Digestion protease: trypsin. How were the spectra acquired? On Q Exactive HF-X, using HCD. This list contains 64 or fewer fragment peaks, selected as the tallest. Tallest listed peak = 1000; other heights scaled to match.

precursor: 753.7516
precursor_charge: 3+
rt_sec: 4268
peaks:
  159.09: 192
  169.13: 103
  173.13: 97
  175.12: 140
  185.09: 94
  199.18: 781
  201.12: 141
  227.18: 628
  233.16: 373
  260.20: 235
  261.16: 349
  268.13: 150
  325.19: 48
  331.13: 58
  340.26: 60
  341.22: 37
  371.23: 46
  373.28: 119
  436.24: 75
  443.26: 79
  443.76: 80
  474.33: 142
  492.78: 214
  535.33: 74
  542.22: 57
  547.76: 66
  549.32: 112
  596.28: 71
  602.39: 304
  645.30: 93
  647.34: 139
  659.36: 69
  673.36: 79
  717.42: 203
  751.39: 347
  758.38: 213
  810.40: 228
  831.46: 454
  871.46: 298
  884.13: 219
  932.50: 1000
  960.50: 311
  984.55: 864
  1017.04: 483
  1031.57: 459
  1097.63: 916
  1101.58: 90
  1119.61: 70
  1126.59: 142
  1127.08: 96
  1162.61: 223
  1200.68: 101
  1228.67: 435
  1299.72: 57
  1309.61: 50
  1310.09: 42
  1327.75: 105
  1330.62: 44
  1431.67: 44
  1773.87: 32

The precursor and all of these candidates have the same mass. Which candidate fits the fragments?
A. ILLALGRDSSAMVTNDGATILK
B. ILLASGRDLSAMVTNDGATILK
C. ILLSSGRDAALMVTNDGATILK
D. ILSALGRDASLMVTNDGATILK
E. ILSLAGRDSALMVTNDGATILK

Candidate C: ILLSSGRDAALMVTNDGATILK.

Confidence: very high
Peak annotations: 173.13 (LS-CO internal), 199.18 (a2), 201.12 (LS internal), 227.18 (b2), 260.20 (y2), 331.13 (TND internal), 340.26 (b3), 373.28 (y3), 474.33 (y4), 492.78 (b10 2+), 549.32 (b11 2+), 602.39 (y6), 717.42 (y7), 831.46 (y8), 932.50 (y9), 960.50 (y19 2+), 984.55 (b10), 1017.04 (y20 2+), 1031.57 (y10), 1097.63 (b11), 1162.61 (y11), 1200.68 (a12), 1228.67 (b12), 1327.75 (b13)